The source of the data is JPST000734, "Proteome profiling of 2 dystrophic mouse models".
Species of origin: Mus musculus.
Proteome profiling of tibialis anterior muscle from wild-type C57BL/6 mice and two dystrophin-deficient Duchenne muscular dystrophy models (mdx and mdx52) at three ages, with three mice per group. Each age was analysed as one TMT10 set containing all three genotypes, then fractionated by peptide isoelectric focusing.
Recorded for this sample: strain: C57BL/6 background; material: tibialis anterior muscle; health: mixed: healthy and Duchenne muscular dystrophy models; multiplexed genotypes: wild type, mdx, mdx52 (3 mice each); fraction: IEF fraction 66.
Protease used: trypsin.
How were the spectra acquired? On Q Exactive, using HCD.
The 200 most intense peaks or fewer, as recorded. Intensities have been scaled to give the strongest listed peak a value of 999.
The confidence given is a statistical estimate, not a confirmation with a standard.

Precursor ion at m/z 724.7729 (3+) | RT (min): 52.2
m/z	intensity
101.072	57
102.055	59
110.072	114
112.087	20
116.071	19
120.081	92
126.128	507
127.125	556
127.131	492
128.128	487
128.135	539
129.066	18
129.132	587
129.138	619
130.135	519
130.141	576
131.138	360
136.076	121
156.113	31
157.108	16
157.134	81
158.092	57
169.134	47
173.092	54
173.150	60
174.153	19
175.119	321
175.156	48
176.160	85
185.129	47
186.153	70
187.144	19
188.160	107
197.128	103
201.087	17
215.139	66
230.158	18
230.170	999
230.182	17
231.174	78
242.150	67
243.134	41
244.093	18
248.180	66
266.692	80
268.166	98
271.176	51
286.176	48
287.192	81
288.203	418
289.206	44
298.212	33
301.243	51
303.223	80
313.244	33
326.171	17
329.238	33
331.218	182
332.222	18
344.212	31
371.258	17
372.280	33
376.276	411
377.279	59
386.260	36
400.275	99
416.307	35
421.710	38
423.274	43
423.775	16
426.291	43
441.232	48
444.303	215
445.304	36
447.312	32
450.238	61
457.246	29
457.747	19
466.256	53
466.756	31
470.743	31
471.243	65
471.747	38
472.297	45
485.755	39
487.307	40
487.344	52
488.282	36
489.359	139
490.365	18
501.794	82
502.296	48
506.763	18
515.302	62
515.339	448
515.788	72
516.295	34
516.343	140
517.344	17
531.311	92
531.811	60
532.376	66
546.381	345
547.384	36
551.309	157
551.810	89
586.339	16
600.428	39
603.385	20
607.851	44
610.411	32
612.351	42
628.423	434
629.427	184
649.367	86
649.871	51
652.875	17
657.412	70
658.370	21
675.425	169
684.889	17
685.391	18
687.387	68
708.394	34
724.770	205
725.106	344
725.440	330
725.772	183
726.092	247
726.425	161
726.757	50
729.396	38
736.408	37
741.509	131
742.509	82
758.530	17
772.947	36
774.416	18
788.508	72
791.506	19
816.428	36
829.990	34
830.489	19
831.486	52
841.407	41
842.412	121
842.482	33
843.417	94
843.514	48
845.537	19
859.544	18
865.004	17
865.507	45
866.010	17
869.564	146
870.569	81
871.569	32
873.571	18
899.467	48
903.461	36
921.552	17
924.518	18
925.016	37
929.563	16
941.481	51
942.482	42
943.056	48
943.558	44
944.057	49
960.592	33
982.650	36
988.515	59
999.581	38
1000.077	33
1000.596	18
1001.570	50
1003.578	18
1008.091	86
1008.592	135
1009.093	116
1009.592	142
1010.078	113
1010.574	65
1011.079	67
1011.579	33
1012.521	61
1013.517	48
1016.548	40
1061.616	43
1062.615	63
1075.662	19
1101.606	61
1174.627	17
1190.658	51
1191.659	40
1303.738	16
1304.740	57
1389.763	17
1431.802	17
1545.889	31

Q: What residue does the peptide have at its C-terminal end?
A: Arginine, R.

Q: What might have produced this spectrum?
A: (tmt)-TLAILQIESEK(tmt)AELR (confidence 99%)

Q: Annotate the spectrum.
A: 101.072 = Q immonium; 102.055 = E immonium; 112.087 = R-NH3 immonium; 126.128 = reporter; 127.125 = reporter; 127.131 = reporter; 128.128 = reporter; 128.135 = reporter; 129.132 = reporter; 129.138 = reporter; 130.135 = reporter; 130.141 = reporter; 131.138 = reporter; 157.108 = y1-H2O; 158.092 = y1-NH3; 175.119 = y1; 230.170 = tag ion; 231.174 = tag ion isotope; 271.176 = y2-NH3; 288.203 = y2; 289.206 = y2 isotope; 298.212 = internal LAI; 303.223 = a1; 331.218 = b1; 332.222 = b1 isotope; 416.307 = a2; 423.274 = y5++; 423.775 = y5++ isotope; 426.291 = b2-H2O; 444.303 = b2; 445.304 = b2 isotope; 487.344 = a3; 488.282 = y4; 515.339 = b3; 516.343 = b3 isotope; 517.344 = b3 2nd isotope; 531.311 = y7++; 531.811 = y7++ isotope; 600.428 = a4; 610.411 = b4-H2O; 628.423 = b4; 629.427 = b4 isotope; 687.387 = internal EK(tmt)AE; 724.770 = precursor+++; 725.106 = precursor+++ isotope; 725.440 = precursor+++ 2nd isotope; 725.772 = precursor+++ 3rd isotope; 741.509 = b5; 742.509 = b5 isotope; 772.947 = y11++; 845.537 = y5; 865.004 = y13++; 869.564 = b6; 870.569 = b6 isotope; 871.569 = b6 2nd isotope; 921.552 = y14++; 943.056 = b13++; 943.558 = b13++ isotope; 944.057 = b13++ 2nd isotope; 982.650 = b7; 1061.616 = y7; 1190.658 = y8; 1191.659 = y8 isotope; 1303.738 = y9; 1431.802 = y10

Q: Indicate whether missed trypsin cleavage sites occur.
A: 1: after K11.

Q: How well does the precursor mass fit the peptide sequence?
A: The theoretical m/z is 724.7716, which gives an error of +1.7 ppm.

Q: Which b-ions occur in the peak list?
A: b1, b2, b3, b4, b5, b6, b7 and b13.

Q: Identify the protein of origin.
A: NADH dehydrogenase [ubiquinone] 1 beta subcomplex subunit 5, mitochondrial (Ndufb5, Q9CQH3), residues 136 to 150.